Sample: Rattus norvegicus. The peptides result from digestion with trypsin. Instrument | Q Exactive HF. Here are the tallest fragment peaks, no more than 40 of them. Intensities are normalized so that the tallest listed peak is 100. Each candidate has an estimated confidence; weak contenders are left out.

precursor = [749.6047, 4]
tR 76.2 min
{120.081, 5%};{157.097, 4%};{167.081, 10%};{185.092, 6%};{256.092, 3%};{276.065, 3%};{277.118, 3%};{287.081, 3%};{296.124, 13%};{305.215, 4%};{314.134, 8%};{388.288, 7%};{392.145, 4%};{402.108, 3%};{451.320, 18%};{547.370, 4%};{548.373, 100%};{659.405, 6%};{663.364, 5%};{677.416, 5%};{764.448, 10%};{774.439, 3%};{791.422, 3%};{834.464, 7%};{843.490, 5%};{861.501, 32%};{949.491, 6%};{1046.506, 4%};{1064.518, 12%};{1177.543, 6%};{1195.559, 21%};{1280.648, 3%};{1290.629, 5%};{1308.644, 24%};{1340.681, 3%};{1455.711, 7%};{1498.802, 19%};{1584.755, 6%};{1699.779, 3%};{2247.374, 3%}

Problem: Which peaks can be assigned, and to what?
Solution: 451.320 y1; 548.373 y2; 677.416 y3; 764.448 y4; 861.501 y5; 834.464 b5; 949.491 b6; 1064.518 b7; 1195.559 b8; 1308.644 b9; 1455.711 b10; 1584.755 b11; 1699.779 b12; 659.405 y3-H2O; 843.490 y5-H2O; 256.092 b3-H2O; 1046.506 b7-H2O; 1177.543 b8-H2O; 1290.629 b9-H2O; 1280.648 a9; 157.097 PS-CO internal; 167.081 PS-H2O internal; 185.092 PS internal; 276.065 DC(cam) internal; 277.118 FE internal; 296.124 PSE-H2O internal; 314.134 PSE internal; 392.145 FED internal; 663.364 K(tmtpro)DD internal; 791.422 QK(tmtpro)DD internal; 120.081 imm F; 305.215 tag ion

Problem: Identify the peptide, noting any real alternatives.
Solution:
- DSAQK(tmtpro)DDMIFEDC(cam)GSMPSEPK(tmtpro) (prob. 99%)

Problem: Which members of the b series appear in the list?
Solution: b5, b6, b7, b8, b9, b10, b11 and b12.